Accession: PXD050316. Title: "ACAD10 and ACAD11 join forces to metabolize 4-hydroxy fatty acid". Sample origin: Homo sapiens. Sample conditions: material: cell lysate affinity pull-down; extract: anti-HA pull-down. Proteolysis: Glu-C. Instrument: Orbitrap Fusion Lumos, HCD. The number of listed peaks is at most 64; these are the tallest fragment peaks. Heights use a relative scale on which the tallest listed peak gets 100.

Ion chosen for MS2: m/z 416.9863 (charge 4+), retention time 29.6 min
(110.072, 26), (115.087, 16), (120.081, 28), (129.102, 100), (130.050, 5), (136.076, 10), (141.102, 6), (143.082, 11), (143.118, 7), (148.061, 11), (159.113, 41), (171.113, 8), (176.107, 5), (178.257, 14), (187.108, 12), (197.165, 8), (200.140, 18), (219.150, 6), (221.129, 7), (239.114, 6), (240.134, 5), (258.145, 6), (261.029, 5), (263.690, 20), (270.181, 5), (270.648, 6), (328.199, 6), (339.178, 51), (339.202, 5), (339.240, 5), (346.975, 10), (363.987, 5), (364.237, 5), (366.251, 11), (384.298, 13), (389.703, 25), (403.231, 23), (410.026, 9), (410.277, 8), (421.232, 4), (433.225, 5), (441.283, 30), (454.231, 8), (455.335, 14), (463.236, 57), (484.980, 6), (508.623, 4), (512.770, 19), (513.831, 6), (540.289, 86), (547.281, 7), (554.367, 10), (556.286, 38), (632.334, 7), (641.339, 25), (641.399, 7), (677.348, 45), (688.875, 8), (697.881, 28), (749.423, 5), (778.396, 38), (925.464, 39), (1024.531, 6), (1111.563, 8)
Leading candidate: AAKLGLSVFTHHRVE (prob. 99%)
Mods: none; Calculated monoisotopic mass: 1663.9158 Da; Mass error: +0.2 ppm; Intensity explained: 73%; Cleavages seen: 12 of 14; Precursor neutral mass: 1663.916 Da; Order not fixed by the main ion series: R13-V14
Assigned peaks:
110.072	imm(H)
115.087	a2
120.081	imm(F)
130.050	y1-H2O
143.082	b2
143.118	internal LG-CO
148.061	y1
159.113	internal SV-CO
171.113	internal LG
187.108	internal SV
200.140	internal AK
239.114	internal TH
240.134	internal GLS-H2O
258.145	internal GLS
270.648	y4++
339.178	y5++
366.251	b4-H2O
389.703	y6++
403.231	y3
441.283	b5
454.231	y7-H2O++
463.236	y7++
512.770	y8++
540.289	y4
547.281	y9-H2O++
554.367	b6
556.286	y9++
632.334	y11-H2O++
641.339	y11++
641.399	b7
677.348	y5
688.875	y12-H2O++
697.881	y12++
778.396	y6
925.464	y7
1024.531	y8
1111.563	y9